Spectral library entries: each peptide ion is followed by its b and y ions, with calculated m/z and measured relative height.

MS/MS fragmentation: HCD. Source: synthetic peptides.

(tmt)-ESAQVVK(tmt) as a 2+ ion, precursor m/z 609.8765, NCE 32
359.213 68 b1
376.276 100 y1
446.245 20 b2
475.344 50 y2
517.282 24 b3
574.413 22 y3
645.341 48 b4
702.471 33 y4
744.409 55 b5
773.508 21 y5
843.477 48 b6
860.540 59 y6

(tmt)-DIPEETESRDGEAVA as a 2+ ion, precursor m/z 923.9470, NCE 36
345.197 100 b1
458.281 50 b2
555.334 2 b3
684.377 8 b4
701.338 10 b10 2+
794.370 6 b12 2+
804.385 12 y8
813.419 8 b5
829.889 5 b13 2+
879.423 3 b14 2+
914.467 3 b6
1034.475 5 y10
1043.509 6 b7
1163.517 5 y11
1292.560 3 y12
1389.613 17 y13
1502.697 4 y14

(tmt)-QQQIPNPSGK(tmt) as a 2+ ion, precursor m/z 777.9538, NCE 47
358.229 96 b1
366.216 1 y5 2+
376.276 19 y1
433.297 29 y2
486.287 95 b2
520.329 15 y3
614.346 100 b3
617.382 69 y4
727.430 12 b4
731.425 11 y5
828.478 23 y6
938.526 2 b6
941.562 1 y7

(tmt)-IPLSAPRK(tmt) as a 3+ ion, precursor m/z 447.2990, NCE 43
315.218 7 y3 2+
343.254 100 b1
350.737 3 y4 2+
376.276 38 y1
394.253 3 y5 2+
440.307 4 b2
450.795 4 y6 2+
482.811 1 b7 2+
499.321 79 y7 2+
553.391 18 b3
629.430 2 y3
700.467 2 y4
711.460 4 b5
787.499 4 y5
900.583 3 y6
997.636 8 y7